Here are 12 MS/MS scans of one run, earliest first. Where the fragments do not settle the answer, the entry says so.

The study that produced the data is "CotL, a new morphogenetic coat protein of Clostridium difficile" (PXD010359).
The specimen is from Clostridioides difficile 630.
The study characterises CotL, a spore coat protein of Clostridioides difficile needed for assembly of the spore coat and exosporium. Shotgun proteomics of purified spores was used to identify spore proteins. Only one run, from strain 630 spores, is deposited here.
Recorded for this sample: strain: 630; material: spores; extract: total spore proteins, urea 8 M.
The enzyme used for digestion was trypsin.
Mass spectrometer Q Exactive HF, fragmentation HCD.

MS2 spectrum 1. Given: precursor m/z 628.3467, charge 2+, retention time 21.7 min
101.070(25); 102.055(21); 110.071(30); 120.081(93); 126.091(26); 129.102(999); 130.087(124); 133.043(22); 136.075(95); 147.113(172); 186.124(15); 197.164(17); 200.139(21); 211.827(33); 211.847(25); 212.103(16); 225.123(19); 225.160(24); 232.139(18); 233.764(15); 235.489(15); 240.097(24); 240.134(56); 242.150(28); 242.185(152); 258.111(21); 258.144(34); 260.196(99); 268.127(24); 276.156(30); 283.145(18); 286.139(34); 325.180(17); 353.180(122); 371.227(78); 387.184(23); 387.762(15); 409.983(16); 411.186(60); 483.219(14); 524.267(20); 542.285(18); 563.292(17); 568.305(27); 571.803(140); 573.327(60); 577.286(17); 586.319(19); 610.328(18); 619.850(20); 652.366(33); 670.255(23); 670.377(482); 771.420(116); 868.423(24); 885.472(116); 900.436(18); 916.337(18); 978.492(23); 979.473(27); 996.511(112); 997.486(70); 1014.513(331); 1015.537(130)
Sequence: LKENTPPSEIK
ID confidence: 0.99
Bonds covered: 8 of 10; From protein: Class III stress response-related ATPase, AAA+ superfamily (clpC, Q18CA9); Order not shown by the fragments: P7-E9
Assigned peaks:
101.070(25) <?>; 102.055(21) <E immonium>; 110.071(30) <?>; 120.081(93) <?>; 126.091(26) <?>; 129.102(999) <y1-H2O>; 130.087(124) <y1-NH3>; 133.043(22) <?>; 136.075(95) <?>; 147.113(172) <y1>; 186.124(15) <?>; 197.164(17) <?>; 200.139(21) <?>; 211.827(33) <?>; 211.847(25) <?>; 212.103(16) <?>; 225.123(19) <?>; 225.160(24) <b2-NH3>; 232.139(18) <?>; 233.764(15) <?>; 235.489(15) <?>; 240.097(24) <?>; 240.134(56) <internal KE-H2O>; 242.150(28) <?>; 242.185(152) <b2>; 258.111(21) <?>; 258.144(34) <internal KE>; 260.196(99) <y2>; 268.127(24) <?>; 276.156(30) <?>; 283.145(18) <?>; 286.139(34) <?>; 325.180(17) <?>; 353.180(122) <?>; 371.227(78) <b3>; 387.184(23) <?>; 387.762(15) <?>; 409.983(16) <?>; 411.186(60) <internal PPSE>; 483.219(14) <?>; 524.267(20) <internal PPSEI>; 542.285(18) <?>; 563.292(17) <y10-NH3(2+)>; 568.305(27) <b5-H2O>; 571.803(140) <y10(2+)>; 573.327(60) <y5>; 577.286(17) <?>; 586.319(19) <b5>; 610.328(18) <?>; 619.850(20) <?>; 652.366(33) <y6-H2O>; 670.255(23) <?>; 670.377(482) <y6>; 771.420(116) <y7>; 868.423(24) <?>; 885.472(116) <y8>; 900.436(18) <?>; 916.337(18) <?>; 978.492(23) <b9-H2O>; 979.473(27) <b9-NH3>; 996.511(112) <b9>; 997.486(70) <y9-NH3>; 1014.513(331) <y9>; 1015.537(130) <?>

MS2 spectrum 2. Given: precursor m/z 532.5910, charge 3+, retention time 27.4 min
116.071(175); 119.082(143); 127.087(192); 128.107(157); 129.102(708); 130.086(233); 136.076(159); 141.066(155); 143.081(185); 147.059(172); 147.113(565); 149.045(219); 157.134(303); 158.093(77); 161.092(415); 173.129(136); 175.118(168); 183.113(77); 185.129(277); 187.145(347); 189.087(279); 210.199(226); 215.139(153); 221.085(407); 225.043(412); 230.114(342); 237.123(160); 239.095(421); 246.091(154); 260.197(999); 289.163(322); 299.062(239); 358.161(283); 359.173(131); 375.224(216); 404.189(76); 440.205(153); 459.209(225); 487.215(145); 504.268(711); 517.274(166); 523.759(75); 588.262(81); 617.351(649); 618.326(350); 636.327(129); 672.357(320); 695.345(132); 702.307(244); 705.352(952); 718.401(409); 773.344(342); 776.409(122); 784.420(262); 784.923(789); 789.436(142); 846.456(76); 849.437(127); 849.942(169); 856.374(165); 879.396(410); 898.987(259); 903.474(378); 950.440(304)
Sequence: TSTGMGTNGATLEDIK
ID confidence: 0.99
Bonds covered: 9 of 15; From protein: Deoxyribose-phosphate aldolase (deoC, A0AAX3H0J7); Order not shown by the fragments: T1-S2, T3-N8
Assigned peaks:
116.071(175) <?>; 119.082(143) <?>; 127.087(192) <?>; 128.107(157) <?>; 129.102(708) <y1-H2O>; 130.086(233) <y1-NH3>; 136.076(159) <?>; 141.066(155) <?>; 143.081(185) <?>; 147.059(172) <?>; 147.113(565) <y1>; 149.045(219) <?>; 157.134(303) <?>; 158.093(77) <?>; 161.092(415) <a2>; 173.129(136) <?>; 175.118(168) <?>; 183.113(77) <?>; 185.129(277) <?>; 187.145(347) <?>; 189.087(279) <b2>; 210.199(226) <?>; 215.139(153) <?>; 221.085(407) <?>; 225.043(412) <?>; 230.114(342) <internal GAT>; 237.123(160) <?>; 239.095(421) <?>; 246.091(154) <internal GMG>; 260.197(999) <y2>; 289.163(322) <?>; 299.062(239) <?>; 358.161(283) <internal LED>; 359.173(131) <?>; 375.224(216) <y3>; 404.189(76) <?>; 440.205(153) <?>; 459.209(225) <internal TLED>; 487.215(145) <?>; 504.268(711) <y4>; 517.274(166) <?>; 523.759(75) <?>; 588.262(81) <?>; 617.351(649) <y5>; 618.326(350) <?>; 636.327(129) <?>; 672.357(320) <?>; 695.345(132) <?>; 702.307(244) <?>; 705.352(952) <?>; 718.401(409) <y6>; 773.344(342) <?>; 776.409(122) <?>; 784.420(262) <?>; 784.923(789) <?>; 789.436(142) <y7>; 846.456(76) <y8>; 849.437(127) <?>; 849.942(169) <?>; 856.374(165) <?>; 879.396(410) <?>; 898.987(259) <?>; 903.474(378) <?>; 950.440(304) <?>

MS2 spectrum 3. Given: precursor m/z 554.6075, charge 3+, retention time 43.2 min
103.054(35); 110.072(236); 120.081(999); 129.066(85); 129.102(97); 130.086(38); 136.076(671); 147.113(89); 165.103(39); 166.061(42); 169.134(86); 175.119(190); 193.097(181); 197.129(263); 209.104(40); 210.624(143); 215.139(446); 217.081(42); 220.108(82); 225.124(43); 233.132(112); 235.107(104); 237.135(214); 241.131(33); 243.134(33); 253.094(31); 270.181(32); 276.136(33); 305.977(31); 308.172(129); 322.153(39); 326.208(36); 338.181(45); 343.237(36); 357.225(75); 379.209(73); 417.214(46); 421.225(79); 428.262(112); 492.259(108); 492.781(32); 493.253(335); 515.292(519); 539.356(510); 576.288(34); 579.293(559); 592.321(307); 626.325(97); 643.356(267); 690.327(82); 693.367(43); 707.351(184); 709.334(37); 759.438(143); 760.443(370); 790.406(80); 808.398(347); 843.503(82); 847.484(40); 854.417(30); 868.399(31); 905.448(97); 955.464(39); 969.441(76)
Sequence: VHAANVTDFQSAVM(ox)R
ID confidence: 0.99
Bonds covered: 13 of 14; From protein: Methylenetetrahydrofolate reductase (metF, Q189R6); Order not shown by the fragments: V1-H2
Assigned peaks:
103.054(35) <?>; 110.072(236) <H immonium>; 120.081(999) <F immonium>; 129.066(85) <?>; 129.102(97) <?>; 130.086(38) <?>; 136.076(671) <?>; 147.113(89) <?>; 165.103(39) <?>; 166.061(42) <?>; 169.134(86) <?>; 175.119(190) <y1>; 193.097(181) <?>; 197.129(263) <?>; 209.104(40) <internal HA>; 210.624(143) <?>; 215.139(446) <?>; 217.081(42) <internal TD>; 220.108(82) <?>; 225.124(43) <?>; 233.132(112) <?>; 235.107(104) <?>; 237.135(214) <b2>; 241.131(33) <?>; 243.134(33) <?>; 253.094(31) <?>; 270.181(32) <?>; 276.136(33) <internal FQ>; 305.977(31) <?>; 308.172(129) <b3>; 322.153(39) <y2>; 326.208(36) <?>; 338.181(45) <b7-H2O(2+)>; 343.237(36) <?>; 357.225(75) <y3-CH4SO>; 379.209(73) <b4>; 417.214(46) <?>; 421.225(79) <y3>; 428.262(112) <y4-CH4SO>; 492.259(108) <y4>; 492.781(32) <?>; 493.253(335) <b5>; 515.292(519) <y5-CH4SO>; 539.356(510) <?>; 576.288(34) <?>; 579.293(559) <y5>; 592.321(307) <b6>; 626.325(97) <?>; 643.356(267) <y6-CH4SO>; 690.327(82) <y6-NH3>; 693.367(43) <b7>; 707.351(184) <y6>; 709.334(37) <?>; 759.438(143) <?>; 760.443(370) <?>; 790.406(80) <?>; 808.398(347) <b8>; 843.503(82) <?>; 847.484(40) <?>; 854.417(30) <y7>; 868.399(31) <?>; 905.448(97) <y8-CH4SO>; 955.464(39) <b9>; 969.441(76) <y8>

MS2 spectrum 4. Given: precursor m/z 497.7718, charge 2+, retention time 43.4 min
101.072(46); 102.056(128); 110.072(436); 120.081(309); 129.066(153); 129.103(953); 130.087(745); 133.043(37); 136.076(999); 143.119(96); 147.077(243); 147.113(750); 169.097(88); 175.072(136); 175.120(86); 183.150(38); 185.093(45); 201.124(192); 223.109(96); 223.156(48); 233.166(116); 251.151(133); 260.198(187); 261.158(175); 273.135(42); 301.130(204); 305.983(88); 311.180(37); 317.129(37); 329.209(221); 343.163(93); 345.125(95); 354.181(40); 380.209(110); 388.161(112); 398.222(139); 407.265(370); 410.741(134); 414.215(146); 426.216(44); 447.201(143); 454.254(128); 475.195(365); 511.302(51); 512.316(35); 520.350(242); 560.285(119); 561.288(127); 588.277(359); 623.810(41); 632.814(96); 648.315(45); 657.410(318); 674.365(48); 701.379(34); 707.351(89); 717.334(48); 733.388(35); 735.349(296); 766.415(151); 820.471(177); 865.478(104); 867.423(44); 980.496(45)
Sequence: SSYHIFLK
ID confidence: 0.99
Bonds covered: 7 of 7; From protein: Acyltransferase (CD630_15190, Q18C37); Order not shown by the fragments: none
Assigned peaks:
101.072(46) <?>; 102.056(128) <?>; 110.072(436) <H immonium>; 120.081(309) <F immonium>; 129.066(153) <?>; 129.103(953) <y1-H2O>; 130.087(745) <y1-NH3>; 133.043(37) <?>; 136.076(999) <Y immonium>; 143.119(96) <?>; 147.077(243) <a2>; 147.113(750) <y1>; 169.097(88) <?>; 175.072(136) <b2>; 175.120(86) <?>; 183.150(38) <?>; 185.093(45) <?>; 201.124(192) <?>; 223.109(96) <?>; 223.156(48) <internal HI-CO>; 233.166(116) <?>; 251.151(133) <internal HI>; 260.198(187) <y2>; 261.158(175) <?>; 273.135(42) <internal YH-CO>; 301.130(204) <internal YH>; 305.983(88) <?>; 311.180(37) <?>; 317.129(37) <?>; 329.209(221) <y5(2+)>; 343.163(93) <?>; 345.125(95) <?>; 354.181(40) <?>; 380.209(110) <?>; 388.161(112) <internal SYH>; 398.222(139) <internal HIF>; 407.265(370) <y3>; 410.741(134) <y6(2+)>; 414.215(146) <internal YHI>; 426.216(44) <?>; 447.201(143) <a4>; 454.254(128) <y7(2+)>; 475.195(365) <b4>; 511.302(51) <internal HIFL>; 512.316(35) <?>; 520.350(242) <y4>; 560.285(119) <a5>; 561.288(127) <?>; 588.277(359) <b5>; 623.810(41) <?>; 632.814(96) <?>; 648.315(45) <?>; 657.410(318) <y5>; 674.365(48) <?>; 701.379(34) <?>; 707.351(89) <a6>; 717.334(48) <b6-H2O>; 733.388(35) <?>; 735.349(296) <b6>; 766.415(151) <?>; 820.471(177) <y6>; 865.478(104) <?>; 867.423(44) <?>; 980.496(45) <?>

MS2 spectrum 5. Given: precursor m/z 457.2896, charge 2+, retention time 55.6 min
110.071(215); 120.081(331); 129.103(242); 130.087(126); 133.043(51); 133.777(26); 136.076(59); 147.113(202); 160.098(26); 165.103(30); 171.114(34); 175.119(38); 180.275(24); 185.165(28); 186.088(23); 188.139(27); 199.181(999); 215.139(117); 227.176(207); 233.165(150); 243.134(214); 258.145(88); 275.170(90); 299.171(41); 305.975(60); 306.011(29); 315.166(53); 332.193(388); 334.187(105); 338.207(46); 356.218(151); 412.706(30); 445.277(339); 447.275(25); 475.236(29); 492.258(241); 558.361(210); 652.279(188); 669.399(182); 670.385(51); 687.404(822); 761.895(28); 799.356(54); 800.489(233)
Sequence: IIEILGQK
ID confidence: 0.99
Bonds covered: 7 of 7; From protein: Ribonuclease R (rnr, Q185A2); Order not shown by the fragments: none
Assigned peaks:
110.071(215) <?>; 120.081(331) <?>; 129.103(242) <y1-H2O>; 130.087(126) <y1-NH3>; 133.043(51) <?>; 133.777(26) <?>; 136.076(59) <?>; 147.113(202) <y1>; 160.098(26) <?>; 165.103(30) <?>; 171.114(34) <internal LG>; 175.119(38) <?>; 180.275(24) <?>; 185.165(28) <?>; 186.088(23) <internal GQ>; 188.139(27) <?>; 199.181(999) <a2>; 215.139(117) <internal IE-CO>; 227.176(207) <b2>; 233.165(150) <?>; 243.134(214) <internal IE>; 258.145(88) <y2-NH3>; 275.170(90) <y2>; 299.171(41) <internal LGQ>; 305.975(60) <?>; 306.011(29) <?>; 315.166(53) <y3-NH3>; 332.193(388) <y3>; 334.187(105) <?>; 338.207(46) <b3-H2O>; 356.218(151) <b3>; 412.706(30) <?>; 445.277(339) <y4>; 447.275(25) <?>; 475.236(29) <?>; 492.258(241) <?>; 558.361(210) <y5>; 652.279(188) <?>; 669.399(182) <y6-H2O>; 670.385(51) <?>; 687.404(822) <y6>; 761.895(28) <?>; 799.356(54) <?>; 800.489(233) <y7>

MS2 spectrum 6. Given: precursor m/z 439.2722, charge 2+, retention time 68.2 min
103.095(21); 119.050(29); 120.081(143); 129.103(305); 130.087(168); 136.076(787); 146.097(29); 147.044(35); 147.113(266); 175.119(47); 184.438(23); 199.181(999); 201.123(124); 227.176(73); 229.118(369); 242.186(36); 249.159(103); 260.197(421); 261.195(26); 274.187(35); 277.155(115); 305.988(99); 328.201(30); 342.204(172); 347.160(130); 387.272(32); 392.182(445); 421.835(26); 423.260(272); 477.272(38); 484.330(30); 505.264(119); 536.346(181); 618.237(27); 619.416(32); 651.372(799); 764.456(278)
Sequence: LIDLYLK
ID confidence: 0.95
Bonds covered: 6 of 6; From protein: 6-phospho-beta-glucosidase, bglA4 (bglA4, Q184V1); Order not shown by the fragments: none
Assigned peaks:
103.095(21) <?>; 119.050(29) <?>; 120.081(143) <?>; 129.103(305) <y1-H2O>; 130.087(168) <y1-NH3>; 136.076(787) <Y immonium>; 146.097(29) <?>; 147.044(35) <?>; 147.113(266) <y1>; 175.119(47) <?>; 184.438(23) <?>; 199.181(999) <a2>; 201.123(124) <internal ID-CO>; 227.176(73) <b2>; 229.118(369) <internal ID>; 242.186(36) <y2-H2O>; 249.159(103) <internal LY-CO>; 260.197(421) <y2>; 261.195(26) <?>; 274.187(35) <?>; 277.155(115) <internal LY>; 305.988(99) <?>; 328.201(30) <?>; 342.204(172) <b3>; 347.160(130) <?>; 387.272(32) <?>; 392.182(445) <internal DLY>; 421.835(26) <?>; 423.260(272) <y3>; 477.272(38) <?>; 484.330(30) <?>; 505.264(119) <internal IDLY>; 536.346(181) <y4>; 618.237(27) <?>; 619.416(32) <?>; 651.372(799) <y5>; 764.456(278) <y6>

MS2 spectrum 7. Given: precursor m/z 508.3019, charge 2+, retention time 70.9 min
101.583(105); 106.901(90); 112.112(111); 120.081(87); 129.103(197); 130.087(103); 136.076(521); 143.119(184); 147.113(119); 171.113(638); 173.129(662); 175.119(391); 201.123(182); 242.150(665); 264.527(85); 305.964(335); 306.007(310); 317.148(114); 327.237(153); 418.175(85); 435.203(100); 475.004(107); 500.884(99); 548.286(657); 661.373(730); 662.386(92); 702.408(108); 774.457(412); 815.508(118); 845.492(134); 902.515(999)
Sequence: IGALIIMER
ID confidence: 0.99
Bonds covered: 7 of 8; From protein: Diadenylate cyclase (dacA, Q18CK0); Order not shown by the fragments: M7-E8
Assigned peaks:
101.583(105) <?>; 106.901(90) <?>; 112.112(111) <?>; 120.081(87) <?>; 129.103(197) <?>; 130.087(103) <?>; 136.076(521) <?>; 143.119(184) <a2>; 147.113(119) <?>; 171.113(638) <b2>; 173.129(662) <?>; 175.119(391) <y1>; 201.123(182) <?>; 242.150(665) <b3>; 264.527(85) <?>; 305.964(335) <?>; 306.007(310) <?>; 317.148(114) <?>; 327.237(153) <?>; 418.175(85) <y3-NH3>; 435.203(100) <y3>; 475.004(107) <?>; 500.884(99) <?>; 548.286(657) <y4>; 661.373(730) <y5>; 662.386(92) <?>; 702.408(108) <?>; 774.457(412) <y6>; 815.508(118) <?>; 845.492(134) <y7>; 902.515(999) <y8>

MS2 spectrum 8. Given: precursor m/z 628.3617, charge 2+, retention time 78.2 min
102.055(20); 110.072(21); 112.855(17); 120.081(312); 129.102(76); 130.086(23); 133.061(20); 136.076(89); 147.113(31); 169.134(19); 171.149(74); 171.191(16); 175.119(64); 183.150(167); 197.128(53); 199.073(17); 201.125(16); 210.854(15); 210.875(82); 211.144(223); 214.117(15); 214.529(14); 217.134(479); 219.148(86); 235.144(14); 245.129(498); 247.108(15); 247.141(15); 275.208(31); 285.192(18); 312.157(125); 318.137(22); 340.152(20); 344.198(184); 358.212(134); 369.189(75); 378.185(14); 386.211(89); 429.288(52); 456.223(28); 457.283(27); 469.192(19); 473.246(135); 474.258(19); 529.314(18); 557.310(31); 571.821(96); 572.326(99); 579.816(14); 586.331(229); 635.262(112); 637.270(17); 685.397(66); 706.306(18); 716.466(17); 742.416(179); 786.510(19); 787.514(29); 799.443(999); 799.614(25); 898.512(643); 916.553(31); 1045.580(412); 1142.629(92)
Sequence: IPFVGGVLSPNR
ID confidence: 0.99
Bonds covered: 10 of 11; From protein: Phosphoesterase (CD630_11230, Q18AY0); Order not shown by the fragments: P10-N11
Assigned peaks:
102.055(20) <?>; 110.072(21) <?>; 112.855(17) <?>; 120.081(312) <F immonium>; 129.102(76) <?>; 130.086(23) <?>; 133.061(20) <?>; 136.076(89) <?>; 147.113(31) <?>; 169.134(19) <?>; 171.149(74) <?>; 171.191(16) <?>; 175.119(64) <y1>; 183.150(167) <a2>; 197.128(53) <?>; 199.073(17) <?>; 201.125(16) <internal LS>; 210.854(15) <?>; 210.875(82) <?>; 211.144(223) <b2>; 214.117(15) <internal VGG>; 214.529(14) <?>; 217.134(479) <internal PF-CO>; 219.148(86) <?>; 235.144(14) <?>; 245.129(498) <internal PF>; 247.108(15) <?>; 247.141(15) <?>; 275.208(31) <?>; 285.192(18) <?>; 312.157(125) <?>; 318.137(22) <?>; 340.152(20) <?>; 344.198(184) <internal PFV>; 358.212(134) <b3>; 369.189(75) <y3-NH3>; 378.185(14) <?>; 386.211(89) <y3>; 429.288(52) <a4>; 456.223(28) <y4-NH3>; 457.283(27) <b4>; 469.192(19) <?>; 473.246(135) <y4>; 474.258(19) <?>; 529.314(18) <?>; 557.310(31) <internal PFVGGV>; 571.821(96) <y11(2+)>; 572.326(99) <y11(2+)+i>; 579.816(14) <?>; 586.331(229) <y5>; 635.262(112) <?>; 637.270(17) <?>; 685.397(66) <y6>; 706.306(18) <?>; 716.466(17) <?>; 742.416(179) <y7>; 786.510(19) <?>; 787.514(29) <?>; 799.443(999) <y8>; 799.614(25) <?>; 898.512(643) <y9>; 916.553(31) <?>; 1045.580(412) <y10>; 1142.629(92) <y11>

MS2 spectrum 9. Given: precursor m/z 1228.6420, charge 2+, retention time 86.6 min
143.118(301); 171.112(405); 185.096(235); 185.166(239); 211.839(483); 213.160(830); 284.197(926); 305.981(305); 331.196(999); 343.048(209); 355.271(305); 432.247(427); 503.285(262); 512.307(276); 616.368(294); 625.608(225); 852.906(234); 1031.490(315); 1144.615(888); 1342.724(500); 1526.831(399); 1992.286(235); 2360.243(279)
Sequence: IVAVESSDEAIDNADVIVLATPSK
ID confidence: 0.90
Bonds covered: 9 of 23; From protein: Ornithine cyclodeaminase (CD630_05440, Q188Y6); Order not shown by the fragments: I1-V2, V4-E5, S6-E9, A10-I11, D12-V18, P22-K24
Assigned peaks:
143.118(301) <internal VA-CO>; 171.112(405) <internal VA>; 185.096(235) <?>; 185.166(239) <a2>; 211.839(483) <?>; 213.160(830) <b2>; 284.197(926) <b3>; 305.981(305) <?>; 331.196(999) <y3>; 343.048(209) <?>; 355.271(305) <?>; 432.247(427) <y4>; 503.285(262) <y5>; 512.307(276) <b5>; 616.368(294) <y6>; 625.608(225) <?>; 852.906(234) <?>; 1031.490(315) <?>; 1144.615(888) <?>; 1342.724(500) <y13>; 1526.831(399) <y15>; 1992.286(235) <?>; 2360.243(279) <?>

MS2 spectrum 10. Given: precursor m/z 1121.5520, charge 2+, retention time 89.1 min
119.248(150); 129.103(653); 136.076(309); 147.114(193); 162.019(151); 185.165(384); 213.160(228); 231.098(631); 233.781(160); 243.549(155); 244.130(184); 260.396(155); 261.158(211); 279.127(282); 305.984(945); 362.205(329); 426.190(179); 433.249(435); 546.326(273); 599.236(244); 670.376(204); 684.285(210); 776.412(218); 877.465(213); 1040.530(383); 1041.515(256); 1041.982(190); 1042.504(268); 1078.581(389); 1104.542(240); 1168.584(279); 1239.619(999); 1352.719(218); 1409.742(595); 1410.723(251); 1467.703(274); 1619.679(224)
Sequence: VIMGGPM(ox)MGIAQYTTEIATNK
ID confidence: 0.40
Close rivals: VIMGGPMM(ox)GIAQYTTEIATNK [0.35]; VIM(ox)GGPMMGIAQYTTEIATNK [0.25]
From protein: Ion-translocating oxidoreductase complex subunit C (rnfC, Q18AZ5)
Assigned peaks for the leading candidate:
119.248(150) <?>; 129.103(653) <y1-H2O>; 136.076(309) <Y immonium>; 147.114(193) <y1>; 162.019(151) <?>; 185.165(384) <a2>; 213.160(228) <b2>; 231.098(631) <internal TE>; 233.781(160) <?>; 243.549(155) <?>; 244.130(184) <y2-NH3>; 260.396(155) <?>; 261.158(211) <y2>; 279.127(282) <?>; 305.984(945) <?>; 362.205(329) <y3>; 426.190(179) <?>; 433.249(435) <?>; 546.326(273) <y5>; 599.236(244) <?>; 670.376(204) <?>; 684.285(210) <?>; 776.412(218) <y7>; 877.465(213) <y8>; 1040.530(383) <y9>; 1041.515(256) <?>; 1041.982(190) <?>; 1042.504(268) <?>; 1078.581(389) <?>; 1104.542(240) <?>; 1168.584(279) <y10>; 1239.619(999) <y11>; 1352.719(218) <y12>; 1409.742(595) <y13>; 1410.723(251) <?>; 1467.703(274) <?>; 1619.679(224) <?>

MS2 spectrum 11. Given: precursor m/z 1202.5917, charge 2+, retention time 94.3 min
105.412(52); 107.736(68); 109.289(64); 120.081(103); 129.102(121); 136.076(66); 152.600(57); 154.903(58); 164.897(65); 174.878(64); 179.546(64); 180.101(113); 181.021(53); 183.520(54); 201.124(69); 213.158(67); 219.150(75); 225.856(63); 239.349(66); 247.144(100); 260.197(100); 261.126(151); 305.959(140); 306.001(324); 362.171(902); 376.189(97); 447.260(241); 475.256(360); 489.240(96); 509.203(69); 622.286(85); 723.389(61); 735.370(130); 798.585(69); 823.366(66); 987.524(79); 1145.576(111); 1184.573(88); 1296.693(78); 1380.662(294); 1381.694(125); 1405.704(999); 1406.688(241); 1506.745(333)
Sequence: VFDIIM(ox)YTPYGTTYNSYVLK
ID confidence: 0.90
Bonds covered: 9 of 19; From protein: Oxidoreductase (CD630_16230, Q186H7); Order not shown by the fragments: V1-F2, I5-M6, P9-Y10, G11-T12, T13-V18, L19-K20
Assigned peaks:
105.412(52) <?>; 107.736(68) <?>; 109.289(64) <?>; 120.081(103) <F immonium>; 129.102(121) <y1-H2O>; 136.076(66) <Y immonium>; 152.600(57) <?>; 154.903(58) <?>; 164.897(65) <?>; 174.878(64) <?>; 179.546(64) <?>; 180.101(113) <?>; 181.021(53) <?>; 183.520(54) <?>; 201.124(69) <?>; 213.158(67) <internal VL>; 219.150(75) <a2>; 225.856(63) <?>; 239.349(66) <?>; 247.144(100) <b2>; 260.197(100) <y2>; 261.126(151) <internal IM(ox)>; 305.959(140) <?>; 306.001(324) <?>; 362.171(902) <b3>; 376.189(97) <internal FDI>; 447.260(241) <a4>; 475.256(360) <b4>; 489.240(96) <internal DIIM(ox)>; 509.203(69) <?>; 622.286(85) <?>; 723.389(61) <?>; 735.370(130) <b6>; 798.585(69) <?>; 823.366(66) <?>; 987.524(79) <y8>; 1145.576(111) <y10>; 1184.573(88) <?>; 1296.693(78) <?>; 1380.662(294) <?>; 1381.694(125) <?>; 1405.704(999) <y12>; 1406.688(241) <?>; 1506.745(333) <y13>

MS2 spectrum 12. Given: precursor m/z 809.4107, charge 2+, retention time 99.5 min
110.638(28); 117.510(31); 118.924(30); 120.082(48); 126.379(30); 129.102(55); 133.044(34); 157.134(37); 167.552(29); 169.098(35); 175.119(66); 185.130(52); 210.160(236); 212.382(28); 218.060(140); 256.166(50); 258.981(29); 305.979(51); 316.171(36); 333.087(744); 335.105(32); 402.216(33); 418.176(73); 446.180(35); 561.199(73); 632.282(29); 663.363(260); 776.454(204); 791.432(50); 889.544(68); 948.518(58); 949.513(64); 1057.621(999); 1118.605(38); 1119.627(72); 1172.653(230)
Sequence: C(cam)GDIDPAILPFLMR
ID confidence: 0.99
Bonds covered: 8 of 13; From protein: Acetate kinase (ackA, Q18B36); Order not shown by the fragments: C1-G2, P6-A7, P10-M13
Assigned peaks:
110.638(28) <?>; 117.510(31) <?>; 118.924(30) <?>; 120.082(48) <F immonium>; 126.379(30) <?>; 129.102(55) <?>; 133.044(34) <a1>; 157.134(37) <internal AI-CO>; 167.552(29) <?>; 169.098(35) <internal PA>; 175.119(66) <y1>; 185.130(52) <internal AI>; 210.160(236) <?>; 212.382(28) <?>; 218.060(140) <b2>; 256.166(50) <?>; 258.981(29) <?>; 305.979(51) <?>; 316.171(36) <?>; 333.087(744) <b3>; 335.105(32) <?>; 402.216(33) <y3-NH3>; 418.176(73) <?>; 446.180(35) <?>; 561.199(73) <b5>; 632.282(29) <?>; 663.363(260) <y5>; 776.454(204) <y6>; 791.432(50) <?>; 889.544(68) <y7>; 948.518(58) <?>; 949.513(64) <?>; 1057.621(999) <y9>; 1118.605(38) <?>; 1119.627(72) <?>; 1172.653(230) <y10>